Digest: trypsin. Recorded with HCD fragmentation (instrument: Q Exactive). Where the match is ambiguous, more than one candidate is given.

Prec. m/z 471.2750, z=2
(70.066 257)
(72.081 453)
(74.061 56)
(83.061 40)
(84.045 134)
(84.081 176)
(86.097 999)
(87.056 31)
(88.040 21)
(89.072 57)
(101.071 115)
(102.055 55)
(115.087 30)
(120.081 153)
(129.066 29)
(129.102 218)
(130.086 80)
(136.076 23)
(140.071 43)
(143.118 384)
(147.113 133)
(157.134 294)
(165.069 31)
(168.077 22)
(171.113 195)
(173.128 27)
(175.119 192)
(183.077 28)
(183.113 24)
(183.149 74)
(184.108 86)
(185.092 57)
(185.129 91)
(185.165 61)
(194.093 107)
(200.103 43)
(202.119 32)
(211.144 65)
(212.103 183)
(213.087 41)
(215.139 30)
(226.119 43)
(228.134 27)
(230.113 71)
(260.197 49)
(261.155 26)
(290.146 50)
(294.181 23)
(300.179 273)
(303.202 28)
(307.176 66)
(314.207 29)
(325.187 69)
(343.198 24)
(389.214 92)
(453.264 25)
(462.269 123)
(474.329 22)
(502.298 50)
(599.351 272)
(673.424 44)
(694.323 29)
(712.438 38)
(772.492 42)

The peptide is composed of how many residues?
Its length is 8 residues.

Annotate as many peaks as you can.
{"y1 +R": 175.119, "y2 +D": 290.146, "y3 +V": 389.214, "y4 +L": 502.298, "y5 +P": 599.351, "y5^2+": 300.179, "y6 +L": 712.438, "b2 +QT": 230.113, "b3 +L": 343.198, "b2-H2O": 212.103, "b2-NH3": 213.087, "b3-H2O": 325.187, "a1": 101.071, "a2": 202.119, "prec-H2O^2+": 462.269, "internal-LP-CO": 183.149, "internal-LP": 211.144, "internal-TL": 215.139, "Imm-P": 70.066, "Imm-V": 72.081, "Imm-T": 74.061, "Imm-Q-NH3": 84.045, "Imm-L/I": 86.097, "Imm-D": 88.040}

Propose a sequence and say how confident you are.
QTLPLVDR (near certain, 99%)

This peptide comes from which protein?
Methyl-accepting chemotaxis protein (VSAL_I1636, B6EMD7), residues 130 to 137.

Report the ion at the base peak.
m/z 86.097: Imm-L/I, the immonium ion of leucine or isoleucine.

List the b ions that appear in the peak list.
b2 and b3.